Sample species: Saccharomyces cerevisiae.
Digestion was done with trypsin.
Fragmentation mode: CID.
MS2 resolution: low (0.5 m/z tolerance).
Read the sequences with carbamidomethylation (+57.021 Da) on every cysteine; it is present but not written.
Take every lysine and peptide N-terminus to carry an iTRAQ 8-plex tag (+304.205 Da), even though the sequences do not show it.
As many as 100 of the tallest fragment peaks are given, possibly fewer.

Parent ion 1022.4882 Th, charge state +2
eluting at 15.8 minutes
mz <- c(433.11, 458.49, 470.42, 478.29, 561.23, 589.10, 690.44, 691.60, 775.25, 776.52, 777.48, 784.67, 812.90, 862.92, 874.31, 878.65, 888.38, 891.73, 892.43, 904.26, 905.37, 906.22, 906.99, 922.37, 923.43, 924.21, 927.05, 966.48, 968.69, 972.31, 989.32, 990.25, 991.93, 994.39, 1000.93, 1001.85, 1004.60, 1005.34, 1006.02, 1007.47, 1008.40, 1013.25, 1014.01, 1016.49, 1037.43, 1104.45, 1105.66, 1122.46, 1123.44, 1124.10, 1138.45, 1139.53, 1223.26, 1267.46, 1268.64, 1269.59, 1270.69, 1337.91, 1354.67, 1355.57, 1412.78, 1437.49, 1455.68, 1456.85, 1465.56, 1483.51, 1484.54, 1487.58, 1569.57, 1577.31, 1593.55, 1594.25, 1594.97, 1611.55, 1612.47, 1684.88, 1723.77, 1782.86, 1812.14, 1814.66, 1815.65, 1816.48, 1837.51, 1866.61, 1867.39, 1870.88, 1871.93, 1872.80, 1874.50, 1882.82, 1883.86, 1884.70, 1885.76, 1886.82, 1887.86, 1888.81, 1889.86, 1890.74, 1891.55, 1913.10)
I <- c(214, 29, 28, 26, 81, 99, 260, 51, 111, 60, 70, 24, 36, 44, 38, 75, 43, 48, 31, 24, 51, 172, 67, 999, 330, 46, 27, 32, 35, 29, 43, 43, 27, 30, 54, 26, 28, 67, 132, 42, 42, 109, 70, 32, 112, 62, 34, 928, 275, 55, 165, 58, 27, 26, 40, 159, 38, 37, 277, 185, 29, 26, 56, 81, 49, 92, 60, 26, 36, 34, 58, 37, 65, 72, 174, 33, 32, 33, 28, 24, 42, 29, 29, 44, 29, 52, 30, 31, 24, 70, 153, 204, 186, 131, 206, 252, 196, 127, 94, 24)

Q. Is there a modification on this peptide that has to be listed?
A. No, none to report.

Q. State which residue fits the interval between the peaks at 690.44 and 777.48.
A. They sit 87.04 apart, and that matches serine (S) (residue mass 87.03).

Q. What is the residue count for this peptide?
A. A total of 14 residues.

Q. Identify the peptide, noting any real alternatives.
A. QQESETDFWNNVSR - 99%

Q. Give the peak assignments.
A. {"922.37": "y7", "1122.46": "b7", "923.43": "y7 isotope", "1354.67": "y11", "1123.44": "b7 isotope", "690.44": "b3", "433.11": "b1", "1355.57": "y11 isotope", "906.22": "b5", "1138.45": "y9", "1269.59": "b8", "1037.43": "y8", "775.25": "y6", "1013.25": "p-H2O 2+", "589.10": "y5", "1483.51": "y12", "561.23": "b2", "1611.55": "y13", "777.48": "b4", "1104.45": "b7-H2O", "1484.54": "y12 isotope", "1593.55": "y13-H2O", "1139.53": "y9 isotope", "1455.68": "b9", "691.60": "b3 isotope", "905.37": "y7-NH3", "1465.56": "y12-H2O", "990.25": "b6-NH3", "888.38": "b5-H2O", "989.32": "b6-H2O", "1007.47": "b6", "1270.69": "b8 isotope", "1569.57": "b10", "1782.86": "b12", "1267.46": "y10", "1437.49": "b9-H2O"}

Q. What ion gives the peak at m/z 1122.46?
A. m/z 1122.46 = b7; the first 7 residues (QQESETD), charge 1+.

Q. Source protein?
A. Protein transport protein SEC31 (SEC31, P38968), residues 346 to 359.

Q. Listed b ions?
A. b1, b2, b3, b4, b5, b6, b7, b8, b9, b10 and b12.